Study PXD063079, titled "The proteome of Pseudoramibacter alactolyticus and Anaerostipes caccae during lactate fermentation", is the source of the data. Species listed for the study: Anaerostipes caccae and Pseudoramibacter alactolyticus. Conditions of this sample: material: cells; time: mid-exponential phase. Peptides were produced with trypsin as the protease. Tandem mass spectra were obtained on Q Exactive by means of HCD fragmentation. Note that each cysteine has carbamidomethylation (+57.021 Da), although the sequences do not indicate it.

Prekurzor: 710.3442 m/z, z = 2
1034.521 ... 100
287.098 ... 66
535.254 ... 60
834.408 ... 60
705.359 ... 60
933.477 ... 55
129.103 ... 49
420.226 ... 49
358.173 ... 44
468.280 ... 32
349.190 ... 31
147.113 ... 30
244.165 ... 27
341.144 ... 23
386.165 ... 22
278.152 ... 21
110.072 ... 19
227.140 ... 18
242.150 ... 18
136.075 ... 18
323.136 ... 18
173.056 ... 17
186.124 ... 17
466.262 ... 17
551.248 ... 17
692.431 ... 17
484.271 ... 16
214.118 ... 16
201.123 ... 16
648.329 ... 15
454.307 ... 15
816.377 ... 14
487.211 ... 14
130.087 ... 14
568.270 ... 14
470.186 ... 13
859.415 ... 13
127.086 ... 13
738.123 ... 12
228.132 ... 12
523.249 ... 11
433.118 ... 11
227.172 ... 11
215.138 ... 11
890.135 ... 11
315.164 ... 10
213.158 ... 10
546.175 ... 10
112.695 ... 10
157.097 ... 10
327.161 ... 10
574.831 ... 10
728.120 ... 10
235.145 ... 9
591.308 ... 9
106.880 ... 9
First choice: GDNVTVEGIN[Deamidated]AAMK - 99%
Modifications: deamidation on N10
Formula: C58H98N16O23S
Theoretical neutral mass: 1418.6711 Da
Matched intensity: 63%
Bond coverage: 12 of 13
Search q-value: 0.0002
Protein match: Glyceraldehyde-3-phosphate dehydrogenase (gap, B0MGD3)
Position in protein: 269-282
Taxon: Anaerostipes caccae
Fragment annotation: 129.10 y1-H2O | 130.09 y1-NH3 | 147.11 y1 | 173.06 b2 | 186.12 internal-NV-CO | 201.12 internal-VT | 214.12 internal-NV | 278.15 y2 | 287.10 b3 | 315.16 internal-NVT | 349.19 y3 | 358.17 a4 | 386.17 b4 | 420.23 y4 | 470.19 b5-NH3 | 487.21 b5 | 535.25 y5 | 568.27 b6-H2O | 648.33 y6 | 705.36 y7 | 834.41 y8 | 933.48 y9 | 1034.52 y10